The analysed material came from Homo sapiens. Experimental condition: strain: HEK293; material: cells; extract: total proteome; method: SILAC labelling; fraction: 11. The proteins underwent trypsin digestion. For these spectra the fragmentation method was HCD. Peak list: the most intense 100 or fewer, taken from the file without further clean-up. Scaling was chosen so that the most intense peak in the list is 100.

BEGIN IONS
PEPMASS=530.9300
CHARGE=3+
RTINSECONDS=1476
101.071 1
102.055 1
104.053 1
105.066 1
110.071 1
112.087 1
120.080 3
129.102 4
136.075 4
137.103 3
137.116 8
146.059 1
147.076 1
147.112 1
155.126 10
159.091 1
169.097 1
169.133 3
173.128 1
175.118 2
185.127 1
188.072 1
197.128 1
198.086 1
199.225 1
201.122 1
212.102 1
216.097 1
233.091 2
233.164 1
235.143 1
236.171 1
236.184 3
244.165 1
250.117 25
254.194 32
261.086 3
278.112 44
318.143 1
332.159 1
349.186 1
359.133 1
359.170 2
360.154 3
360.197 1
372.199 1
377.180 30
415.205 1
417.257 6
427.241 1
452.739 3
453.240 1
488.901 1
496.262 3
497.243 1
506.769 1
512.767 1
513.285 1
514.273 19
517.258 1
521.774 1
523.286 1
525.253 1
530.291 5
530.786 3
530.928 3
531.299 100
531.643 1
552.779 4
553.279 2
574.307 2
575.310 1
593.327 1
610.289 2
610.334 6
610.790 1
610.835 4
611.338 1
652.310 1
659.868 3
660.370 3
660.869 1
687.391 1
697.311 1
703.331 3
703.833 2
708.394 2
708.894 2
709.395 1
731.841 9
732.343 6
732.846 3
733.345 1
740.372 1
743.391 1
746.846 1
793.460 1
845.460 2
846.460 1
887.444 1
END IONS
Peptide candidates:
1) KGWDAEGSPFRGQR	90%
Monoisotopic mass: 1589.7699 Da
Organism: Homo sapiens
Assignments: 101.071 -> imm. Q, 102.055 -> imm. E, 112.087 -> imm. R-17, 120.080 -> imm. F, 159.091 -> imm. W, 169.097 -> b2-17, 175.118 -> y1, 360.197 -> y3, 372.199 -> b3, 452.739 -> y8(2+), 453.240 -> y8(2+) 13C, 517.258 -> y9(2+), 525.253 -> precursor-17(3+), 530.928 -> precursor(3+), 552.779 -> y10(2+), 553.279 -> y10(2+) 13C, 610.289 -> y11(2+), 610.790 -> y11(2+) 13C, 703.331 -> y12(2+), 703.833 -> y12(2+) 13C, 731.841 -> y13(2+), 732.343 -> y13(2+) 13C, 732.846 -> y13(2+) 13C2, 733.345 -> y13(2+) 13C3, 743.391 -> y6-17, 887.444 -> y8-17